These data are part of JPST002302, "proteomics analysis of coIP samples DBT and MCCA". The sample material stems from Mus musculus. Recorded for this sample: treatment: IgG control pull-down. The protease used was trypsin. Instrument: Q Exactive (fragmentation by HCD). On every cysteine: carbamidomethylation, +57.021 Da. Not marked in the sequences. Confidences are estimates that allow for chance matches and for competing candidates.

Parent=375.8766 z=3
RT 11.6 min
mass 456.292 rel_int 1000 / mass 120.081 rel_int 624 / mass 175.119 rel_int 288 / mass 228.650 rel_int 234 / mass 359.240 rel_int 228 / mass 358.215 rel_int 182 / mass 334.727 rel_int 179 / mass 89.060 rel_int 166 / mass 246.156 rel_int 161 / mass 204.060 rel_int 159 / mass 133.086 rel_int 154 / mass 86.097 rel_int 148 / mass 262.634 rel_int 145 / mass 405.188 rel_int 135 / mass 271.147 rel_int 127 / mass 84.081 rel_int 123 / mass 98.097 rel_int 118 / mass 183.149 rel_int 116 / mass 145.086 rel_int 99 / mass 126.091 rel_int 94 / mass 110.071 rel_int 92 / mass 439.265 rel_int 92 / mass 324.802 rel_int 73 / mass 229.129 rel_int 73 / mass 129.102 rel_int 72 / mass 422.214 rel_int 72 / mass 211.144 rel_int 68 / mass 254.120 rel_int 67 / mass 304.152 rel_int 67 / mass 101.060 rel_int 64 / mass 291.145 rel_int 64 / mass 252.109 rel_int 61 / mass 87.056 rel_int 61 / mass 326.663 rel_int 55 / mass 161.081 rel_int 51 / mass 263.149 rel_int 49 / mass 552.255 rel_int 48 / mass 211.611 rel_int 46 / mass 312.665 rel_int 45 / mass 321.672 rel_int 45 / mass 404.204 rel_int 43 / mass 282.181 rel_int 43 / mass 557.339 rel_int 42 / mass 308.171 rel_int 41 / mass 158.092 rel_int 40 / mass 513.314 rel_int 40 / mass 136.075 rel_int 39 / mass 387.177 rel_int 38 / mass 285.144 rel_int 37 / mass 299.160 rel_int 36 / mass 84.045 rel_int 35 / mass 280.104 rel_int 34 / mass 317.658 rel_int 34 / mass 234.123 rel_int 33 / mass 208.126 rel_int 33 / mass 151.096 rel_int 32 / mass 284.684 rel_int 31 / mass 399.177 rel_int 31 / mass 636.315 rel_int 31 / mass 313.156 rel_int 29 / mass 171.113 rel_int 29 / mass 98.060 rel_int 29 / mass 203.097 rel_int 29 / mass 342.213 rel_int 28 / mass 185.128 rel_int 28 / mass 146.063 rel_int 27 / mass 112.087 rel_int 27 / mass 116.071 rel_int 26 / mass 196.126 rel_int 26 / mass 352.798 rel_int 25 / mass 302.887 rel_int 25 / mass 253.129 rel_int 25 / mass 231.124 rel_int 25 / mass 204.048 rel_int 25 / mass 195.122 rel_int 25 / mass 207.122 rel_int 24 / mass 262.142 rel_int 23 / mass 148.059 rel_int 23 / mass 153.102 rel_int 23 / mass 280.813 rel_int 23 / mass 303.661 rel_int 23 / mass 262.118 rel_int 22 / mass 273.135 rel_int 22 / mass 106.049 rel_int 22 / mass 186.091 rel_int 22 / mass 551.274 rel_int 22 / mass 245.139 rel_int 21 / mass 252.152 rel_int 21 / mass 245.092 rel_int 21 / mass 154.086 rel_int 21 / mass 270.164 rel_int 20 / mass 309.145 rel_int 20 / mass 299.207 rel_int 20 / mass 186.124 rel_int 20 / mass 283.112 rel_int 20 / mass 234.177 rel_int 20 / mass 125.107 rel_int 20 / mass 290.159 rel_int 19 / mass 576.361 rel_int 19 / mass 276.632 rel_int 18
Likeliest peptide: [Acetyl]-KHNFTPLAR, probable
Formula: C51H80N16O13
Calculated mass: 1124.6091 Da
Error: -1.0 ppm
Share of listed intensity explained: 58%
From protein: 3-ketoacyl-CoA thiolase, mitochondrial (Acaa2, Q8BWT1)
Taxon: Mus musculus
Observed mass: 1124.608 Da
Residues whose order the peaks leave open: none
Marked peaks:
| m/z | ion |
|---|---|
| 175.119 | y1 |
| 246.156 | y2 |
| 359.240 | y3 |
| 456.292 | y4 |
| 228.650 | y4++ |
| 557.339 | y5 |
| 171.113 | b1 |
| 308.171 | b2 |
| 422.214 | b3 |
| 211.611 | b3++ |
| 285.144 | b4++ |
| 158.092 | y1-NH3 |
| 229.129 | y2-NH3 |
| 342.213 | y3-NH3 |
| 439.265 | y4-NH3 |
| 290.159 | b2-H2O |
| 291.145 | b2-NH3 |
| 404.204 | b3-H2O |
| 405.188 | b3-NH3 |
| 203.097 | b3-NH3++ |
| 551.274 | b4-H2O |
| 552.255 | b4-NH3 |
| 276.632 | b4-NH3++ |
| 326.663 | b5-H2O++ |
| 183.149 | internal PL-CO |
| 185.128 | internal LA |
| 211.144 | internal PL |
| 234.123 | internal NF-CO |
| 252.109 | internal HN |
| 262.118 | internal NF |
| 282.181 | internal PLA |
| 399.177 | internal HNF |
| 84.081 | imm(K-NH3) |
| 86.097 | imm(L/I) |
| 87.056 | imm(N) |
| 110.071 | imm(H) |
| 112.087 | imm(R-NH3) |
| 120.081 | imm(F) |